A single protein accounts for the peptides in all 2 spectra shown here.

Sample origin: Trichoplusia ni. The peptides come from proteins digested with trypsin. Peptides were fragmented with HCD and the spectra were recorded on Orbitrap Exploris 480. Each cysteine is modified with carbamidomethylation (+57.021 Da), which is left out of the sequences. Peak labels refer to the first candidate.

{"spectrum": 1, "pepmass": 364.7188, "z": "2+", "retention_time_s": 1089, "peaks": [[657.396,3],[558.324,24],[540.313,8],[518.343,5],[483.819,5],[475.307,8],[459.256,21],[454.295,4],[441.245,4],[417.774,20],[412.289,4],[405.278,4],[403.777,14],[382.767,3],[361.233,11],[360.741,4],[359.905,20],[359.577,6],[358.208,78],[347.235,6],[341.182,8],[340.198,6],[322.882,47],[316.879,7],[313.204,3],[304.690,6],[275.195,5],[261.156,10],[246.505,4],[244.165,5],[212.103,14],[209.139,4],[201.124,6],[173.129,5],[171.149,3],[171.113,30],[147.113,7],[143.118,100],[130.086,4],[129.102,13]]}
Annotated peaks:
147.11,y1 +K
261.16,y2 +N
358.21,y3 +P
459.26,y4 +T
558.32,y5 +V
657.40,y6 +V
171.11,b2 +AV
129.10,y1-H2O
130.09,y1-NH3
340.20,y3-H2O
341.18,y3-NH3
441.25,y4-H2O
540.31,y5-H2O
143.12,a2
173.13,internal VT-CO
201.12,internal VT
212.10,internal PN
Peptide call: AVVTPNK - confident, 99%

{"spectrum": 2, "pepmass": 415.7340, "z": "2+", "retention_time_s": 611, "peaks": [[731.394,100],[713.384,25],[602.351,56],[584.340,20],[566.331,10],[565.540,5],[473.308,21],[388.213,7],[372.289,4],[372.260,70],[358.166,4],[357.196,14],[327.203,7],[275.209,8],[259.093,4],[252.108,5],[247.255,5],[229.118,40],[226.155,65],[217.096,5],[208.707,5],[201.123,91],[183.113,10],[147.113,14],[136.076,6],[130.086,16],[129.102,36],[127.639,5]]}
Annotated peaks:
147.11,y1 +K
275.21,y2 +K
372.26,y3 +P
473.31,y4 +T
602.35,y5 +E
731.39,y6 +E
229.12,b2 +VE
358.17,b3 +E
129.10,y1-H2O
130.09,y1-NH3
584.34,y5-H2O
713.38,y6-H2O
357.20,y6-H2O 2+
201.12,a2
226.16,internal PK
259.09,internal EE
327.20,internal TPK
Peptide call: VEETPKK - confident, 99%

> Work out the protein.
Cyclin-K (LOC113500279, A0A7E5W9C4).

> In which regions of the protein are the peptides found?
VEETPKK (86-92), AVVTPNK (285-291).

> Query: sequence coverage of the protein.
The protein has 380 residues and they cover 14 of them (4%).